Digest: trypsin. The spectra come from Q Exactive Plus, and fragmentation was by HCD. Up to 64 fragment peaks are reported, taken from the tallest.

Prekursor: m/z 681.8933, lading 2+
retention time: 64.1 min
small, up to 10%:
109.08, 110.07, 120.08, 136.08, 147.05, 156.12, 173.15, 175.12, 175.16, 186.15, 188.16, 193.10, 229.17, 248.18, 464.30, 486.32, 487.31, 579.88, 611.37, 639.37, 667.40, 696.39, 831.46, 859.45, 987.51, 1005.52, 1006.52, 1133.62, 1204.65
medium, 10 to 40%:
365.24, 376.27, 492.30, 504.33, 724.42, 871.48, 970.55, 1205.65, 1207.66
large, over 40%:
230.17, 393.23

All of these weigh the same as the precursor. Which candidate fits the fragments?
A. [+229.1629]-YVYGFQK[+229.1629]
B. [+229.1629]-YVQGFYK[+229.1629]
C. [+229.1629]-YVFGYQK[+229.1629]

Answer: C

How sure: 99%
Fragment annotation:
230.17: tag ion
393.23: b1+
492.30: b2+
376.27: y1+
365.24: a1+
871.48: y5+
724.42: y4+
504.33: y2+
970.55: y6+
696.39: b4+
639.37: b3+
464.30: a2+
136.08: imm Y
667.40: y3+
859.45: b5+
831.46: a5+
120.08: imm F
987.51: b6+
611.37: a3+
487.31: y2-NH3+
486.32: y2-H2O+